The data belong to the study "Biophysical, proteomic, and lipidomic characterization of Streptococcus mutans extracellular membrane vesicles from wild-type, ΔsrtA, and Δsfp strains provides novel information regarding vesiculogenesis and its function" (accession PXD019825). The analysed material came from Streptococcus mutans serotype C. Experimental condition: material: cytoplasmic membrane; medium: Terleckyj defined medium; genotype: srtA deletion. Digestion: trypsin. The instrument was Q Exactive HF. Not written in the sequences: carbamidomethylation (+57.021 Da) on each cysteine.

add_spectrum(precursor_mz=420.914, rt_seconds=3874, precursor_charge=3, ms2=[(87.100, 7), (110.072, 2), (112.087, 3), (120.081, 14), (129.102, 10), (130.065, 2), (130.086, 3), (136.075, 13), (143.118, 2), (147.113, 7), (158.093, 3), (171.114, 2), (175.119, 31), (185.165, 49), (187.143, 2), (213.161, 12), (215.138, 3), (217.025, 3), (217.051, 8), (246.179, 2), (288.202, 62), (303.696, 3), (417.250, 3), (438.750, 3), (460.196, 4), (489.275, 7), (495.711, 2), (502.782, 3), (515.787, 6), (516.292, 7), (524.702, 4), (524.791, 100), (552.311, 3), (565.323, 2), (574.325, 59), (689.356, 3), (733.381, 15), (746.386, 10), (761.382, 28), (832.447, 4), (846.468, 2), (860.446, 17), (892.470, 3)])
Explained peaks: y10 2+ = 524.791, y2 = 288.202, y11 2+ = 574.325, a2 = 185.165, y1 = 175.119, b2 = 213.161, y7-NH3 = 746.386, y10-H2O 2+ M+1 = 516.292, y9 2+ = 489.275, y10-H2O 2+ = 515.787, internal TL = 215.138, y8 2+ = 438.750, y6-NH3 = 689.356, Imm-R-NH3 = 112.087, y1-NH3 = 158.093, internal VA = 171.114, internal VA-CO = 143.118, y11-H2O 2+ = 565.323, internal TL-CO = 187.143
Sequence: IVATLGPAVEIR, carrying a sodium ion in place of a proton (+21.982 Da) at an undetermined site (confidence 0.90)
Source protein: Pyruvate kinase (pyk, A0AAX1K3G1)
Neutral mass: 1259.720 Da